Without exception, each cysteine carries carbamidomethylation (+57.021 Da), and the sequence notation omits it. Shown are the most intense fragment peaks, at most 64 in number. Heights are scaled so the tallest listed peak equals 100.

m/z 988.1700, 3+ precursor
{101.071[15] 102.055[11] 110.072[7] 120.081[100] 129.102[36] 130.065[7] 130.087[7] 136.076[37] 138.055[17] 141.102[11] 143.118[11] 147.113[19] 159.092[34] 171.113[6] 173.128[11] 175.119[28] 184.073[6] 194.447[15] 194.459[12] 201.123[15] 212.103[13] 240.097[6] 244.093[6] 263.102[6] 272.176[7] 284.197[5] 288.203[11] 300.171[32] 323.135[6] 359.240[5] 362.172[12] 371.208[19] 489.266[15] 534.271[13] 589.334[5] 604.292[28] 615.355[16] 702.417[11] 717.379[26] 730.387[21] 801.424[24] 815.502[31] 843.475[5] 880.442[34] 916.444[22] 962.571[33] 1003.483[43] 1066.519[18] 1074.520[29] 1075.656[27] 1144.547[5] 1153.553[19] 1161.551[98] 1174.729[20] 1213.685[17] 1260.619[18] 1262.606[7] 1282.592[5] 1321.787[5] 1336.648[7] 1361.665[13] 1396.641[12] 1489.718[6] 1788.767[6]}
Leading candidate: LWAYLTIQ[Deamidated]QLLEQTVSASDADQQALR
Confidence: 30%
Other candidates: LWAYLTIQQ[Deamidated]LLEQTVSASDADQQALR (30%); LWAYLTIQQLLEQTVSASDADQQALR with an M+1 precursor (25%)
Protein: Inter-alpha-trypsin inhibitor heavy chain H4 (ITIH4, Q14624)
Protein's organism: Homo sapiens
Peak assignments, assuming the first:
{101.071[15] [imm. Q] 102.055[11] [imm. E] 110.072[7] [?] 120.081[100] [?] 129.102[36] [?] 130.065[7] [?] 130.087[7] [?] 136.076[37] [imm. Y] 138.055[17] [?] 141.102[11] [?] 143.118[11] [?] 147.113[19] [?] 159.092[34] [imm. W] 171.113[6] [?] 173.128[11] [int TV-CO] 175.119[28] [y1] 184.073[6] [?] 194.447[15] [?] 194.459[12] [?] 201.123[15] [int TV] 212.103[13] [?] 240.097[6] [?] 244.093[6] [int DQ] 263.102[6] [?] 272.176[7] [a2] 284.197[5] [?] 288.203[11] [y2] 300.171[32] [b2] 323.135[6] [?] 359.240[5] [y3] 362.172[12] [?] 371.208[19] [b3] 489.266[15] [?] 534.271[13] [b4] 589.334[5] [?] 604.292[28] [?] 615.355[16] [y5] 702.417[11] [?] 717.379[26] [?] 730.387[21] [y6] 801.424[24] [y7] 815.502[31] [?] 843.475[5] [b7-H2O] 880.442[34] [?] 916.444[22] [y8] 962.571[33] [?] 1003.483[43] [y9] 1066.519[18] [?] 1074.520[29] [y10] 1075.656[27] [?] 1144.547[5] [?] 1153.553[19] [?] 1161.551[98] [y11] 1174.729[20] [?] 1213.685[17] [?] 1260.619[18] [y12] 1262.606[7] [?] 1282.592[5] [?] 1321.787[5] [?] 1336.648[7] [?] 1361.665[13] [y13] 1396.641[12] [?] 1489.718[6] [y14] 1788.767[6] [?]}

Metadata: This one is from Homo sapiens. Sample details: material: blood plasma; clinical group: obesity; extract: undepleted plasma digest. Digestion protease: trypsin. The spectra were recorded with HCD fragmentation.